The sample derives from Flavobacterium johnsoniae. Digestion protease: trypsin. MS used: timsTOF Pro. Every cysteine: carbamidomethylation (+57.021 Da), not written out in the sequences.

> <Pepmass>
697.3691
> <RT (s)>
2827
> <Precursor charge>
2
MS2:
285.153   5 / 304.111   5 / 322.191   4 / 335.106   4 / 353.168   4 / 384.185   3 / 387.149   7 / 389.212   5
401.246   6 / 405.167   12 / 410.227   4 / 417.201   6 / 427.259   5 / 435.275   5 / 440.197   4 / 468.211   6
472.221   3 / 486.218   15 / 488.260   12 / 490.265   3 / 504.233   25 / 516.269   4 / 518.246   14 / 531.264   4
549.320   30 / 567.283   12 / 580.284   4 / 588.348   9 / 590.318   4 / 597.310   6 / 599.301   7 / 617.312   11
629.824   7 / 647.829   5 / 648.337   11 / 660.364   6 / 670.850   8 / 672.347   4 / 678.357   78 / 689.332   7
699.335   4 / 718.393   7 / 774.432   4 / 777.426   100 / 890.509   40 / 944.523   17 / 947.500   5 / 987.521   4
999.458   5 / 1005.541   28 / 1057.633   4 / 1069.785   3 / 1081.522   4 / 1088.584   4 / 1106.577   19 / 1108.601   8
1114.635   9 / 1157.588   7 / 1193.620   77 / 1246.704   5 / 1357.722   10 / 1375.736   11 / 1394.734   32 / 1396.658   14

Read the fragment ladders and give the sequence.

The neutral mass calculated from the precursor m/z 697.3691 and charge 2+ is 1392.724 Da.

y ladder from the C-terminus, baseline water + proton = 19.018:
y2 322.191: +303.173 = a mass that would fit F + R
y3 435.275: +113.084 = L/I
y4 549.320: +114.045 = N
y5 678.357: +129.037 = E
y6 777.426: +99.069 = V
y7 890.509: +113.083 = L/I
y8 1005.541: +115.032 = D
y9 1106.577: +101.036 = T
y10 1193.620: +87.043 = S
From: last y ion; to: whole peptide (MH+); difference: 200.11 = a mass that would fit L/I + S, or T + V

b ladder, starting at 1.007 for a proton, read from the N-terminus:
b 504.233: +503.226 = an unread stretch
b 617.312: +113.079 = L/I

From these steps alone: <gap 200.11>STDLVENL<gap 303.173>. Mass does not tell L from I, so L stands for either.

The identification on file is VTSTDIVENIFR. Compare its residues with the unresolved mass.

200.11: VT, 200.116 by calculation
303.173: FR, 303.170 by calculation
Its calculated mass is 1392.725 Da, and the precursor gives 1392.724.

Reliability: 0.99
Peaks accounted for: y6 at 777.43; y5 at 678.36; y10 at 1193.62; y7 at 890.51; y4 at 549.32; y8 at 1005.54; b5 at 504.23; y9 at 1106.58; b5-H2O at 486.22; b6 at 617.31; b6-H2O at 599.30; y10++ at 597.31; int. STDI at 417.20; y11++ at 647.83; y6++ at 389.21; y3 at 435.28; y9-H2O at 1088.58; y8-H2O at 987.52; y2 at 322.19